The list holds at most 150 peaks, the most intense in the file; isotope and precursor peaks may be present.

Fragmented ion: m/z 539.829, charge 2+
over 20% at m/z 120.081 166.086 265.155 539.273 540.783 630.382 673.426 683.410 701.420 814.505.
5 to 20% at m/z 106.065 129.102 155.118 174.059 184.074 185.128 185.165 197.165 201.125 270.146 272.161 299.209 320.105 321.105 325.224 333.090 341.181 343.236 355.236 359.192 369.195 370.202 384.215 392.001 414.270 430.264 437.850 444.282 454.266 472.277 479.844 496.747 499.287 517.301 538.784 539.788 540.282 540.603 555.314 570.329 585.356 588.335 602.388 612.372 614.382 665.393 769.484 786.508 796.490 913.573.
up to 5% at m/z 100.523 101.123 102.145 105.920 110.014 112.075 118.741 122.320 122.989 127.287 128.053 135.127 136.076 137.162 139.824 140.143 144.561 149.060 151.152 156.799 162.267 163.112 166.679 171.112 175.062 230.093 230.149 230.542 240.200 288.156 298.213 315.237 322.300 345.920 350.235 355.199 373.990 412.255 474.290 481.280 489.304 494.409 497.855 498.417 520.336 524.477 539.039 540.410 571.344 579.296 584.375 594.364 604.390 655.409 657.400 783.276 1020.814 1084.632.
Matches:
1. KTLSSLALVF	99%
Modifications: none
Theoretical neutral mass: 1077.6434 Da
Share of listed intensity explained: 54%
Bonds covered: 8 of 9
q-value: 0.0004
Protein: Structural maintenance of chromosomes protein 4 (SMC4, Q9NTJ3)
Observed mass: 1077.643 Da
Peak assignments:
mz,ion
701.420,b7+
166.086,y1+
120.081,imm F
630.382,b6+
814.505,b8+
683.410,b7-H2O+
673.426,a7+
265.155,y2+
786.508,a8+
359.192,internal-SSLA
517.301,b5+
612.372,b6-H2O+
602.388,a6+
796.490,b8-H2O+
499.287,b5-H2O+
343.236,b3+
270.146,internal-LSS-H2O
272.161,internal-SLA
325.224,b3-H2O+
430.264,b4+
201.125,internal-LS
913.573,b9+
185.128,internal-LA
412.255,b4-H2O+
288.156,internal-LSS
315.237,a3+
230.149,b2+
489.304,a5+
298.213,internal-LAL

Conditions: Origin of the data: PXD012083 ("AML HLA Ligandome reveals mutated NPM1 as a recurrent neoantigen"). organism=Homo sapiens. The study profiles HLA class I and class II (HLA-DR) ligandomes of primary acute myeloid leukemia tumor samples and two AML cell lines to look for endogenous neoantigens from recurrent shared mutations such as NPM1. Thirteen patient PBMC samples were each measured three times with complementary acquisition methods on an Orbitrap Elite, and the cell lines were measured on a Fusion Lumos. Sample details: material: peripheral blood mononuclear cells; clinical group: acute myeloid leukemia; extract: HLA-bound peptides (immunoprecipitation). No protease was added before measurement. The fragments were produced by HCD.